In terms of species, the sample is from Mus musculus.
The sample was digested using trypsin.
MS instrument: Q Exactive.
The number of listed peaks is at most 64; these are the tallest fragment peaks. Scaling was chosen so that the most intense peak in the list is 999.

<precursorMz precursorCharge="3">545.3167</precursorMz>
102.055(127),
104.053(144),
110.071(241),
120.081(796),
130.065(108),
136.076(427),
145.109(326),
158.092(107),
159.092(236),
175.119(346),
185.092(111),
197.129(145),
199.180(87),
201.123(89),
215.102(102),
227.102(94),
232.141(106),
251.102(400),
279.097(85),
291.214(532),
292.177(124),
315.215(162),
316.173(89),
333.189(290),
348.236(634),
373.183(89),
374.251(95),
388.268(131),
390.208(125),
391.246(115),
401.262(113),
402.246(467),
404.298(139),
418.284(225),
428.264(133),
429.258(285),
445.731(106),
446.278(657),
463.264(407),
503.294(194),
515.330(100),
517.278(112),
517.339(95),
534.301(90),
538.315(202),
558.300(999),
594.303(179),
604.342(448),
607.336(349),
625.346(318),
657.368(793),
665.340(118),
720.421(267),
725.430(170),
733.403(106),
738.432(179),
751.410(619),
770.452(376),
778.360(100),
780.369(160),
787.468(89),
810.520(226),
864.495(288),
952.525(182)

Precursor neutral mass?
1632.928 Da. Working: subtract the proton mass 1.00728 from the m/z, then multiply by 3.

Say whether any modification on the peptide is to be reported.
Yes, modified as follows: an iTRAQ 4-plex tag on the N-terminus.

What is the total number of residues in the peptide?
It contains 13 residues.

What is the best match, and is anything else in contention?
1. (itraq4)-GNLEVLLFTIQSR: 0.99

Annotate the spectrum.
immonium E: 102.055
immonium F: 120.081
intact tag: 145.109
y1-NH3: 158.092
y1: 175.119
b2: 316.173
y3-NH3: 373.183
y3: 390.208
a3: 401.262
b3: 429.258
y4: 503.294
b4: 558.300
y5: 604.342
b5: 657.368
y6-H2O: 733.403
y6: 751.410
b6: 770.452
y7: 864.495

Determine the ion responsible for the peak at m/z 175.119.
At m/z 175.119: y1, corresponding to the last residue (R), charge 1+.

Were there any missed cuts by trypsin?
It has none.

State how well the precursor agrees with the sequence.
Against the calculated m/z of 545.3180, the error is -2.3 ppm.

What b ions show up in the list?
b2, b3, b4, b5 and b6.